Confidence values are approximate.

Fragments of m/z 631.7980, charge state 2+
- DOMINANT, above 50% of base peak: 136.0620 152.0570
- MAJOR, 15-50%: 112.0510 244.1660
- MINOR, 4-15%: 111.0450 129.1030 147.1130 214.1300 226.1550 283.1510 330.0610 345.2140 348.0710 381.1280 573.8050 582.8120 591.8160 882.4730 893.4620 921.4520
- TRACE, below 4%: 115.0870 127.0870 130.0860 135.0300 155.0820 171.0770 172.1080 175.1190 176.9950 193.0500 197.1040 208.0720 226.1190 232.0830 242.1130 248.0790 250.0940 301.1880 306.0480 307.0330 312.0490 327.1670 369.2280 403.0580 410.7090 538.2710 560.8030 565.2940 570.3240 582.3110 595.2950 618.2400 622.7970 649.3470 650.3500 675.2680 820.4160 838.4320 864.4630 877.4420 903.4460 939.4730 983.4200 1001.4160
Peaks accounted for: 147.1130 y1; 244.1660 y2; 345.2140 y3; 570.3240 y5; 882.4730 y9; 214.1300 b2; 381.1280 b3; 129.1030 y1-H2O; 130.0860 y1-NH3; 226.1550 y2-H2O; 864.4630 y9-H2O; 197.1040 b2-NH3; 283.1510 b3-H3PO4; 538.2710 b6-H3PO4; 618.2400 b6-H2O; 595.2950 b7-H3PO4; 675.2680 b7-H2O; 410.7090 b9-H3PO4++; 921.4520 b10-H3PO4; 1001.4160 b10-H2O; 582.8120 precursor-H3PO4++; 622.7970 precursor-H2O++; 327.1670 PQT internal
Possible sequences:
1) GRS(ph)PGTGPQTPK (0.99)
PTMs: phosphorylation on S3
Elemental formula: C49H84N17O20P
Calculated mass: 1261.5816 Da
Share of listed intensity explained: 30%
Backbone bonds with an ion: 6 of 11
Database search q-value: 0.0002
Organism: Neurospora crassa
Precursor neutral mass: 1261.581 Da
Order taken from the database: G1-R2, P4-G7, P8-Q9

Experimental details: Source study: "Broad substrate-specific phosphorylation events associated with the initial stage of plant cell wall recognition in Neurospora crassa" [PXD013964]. Organism of origin: Neurospora crassa. Proteins were cut into peptides with trypsin. The data come from Q Exactive.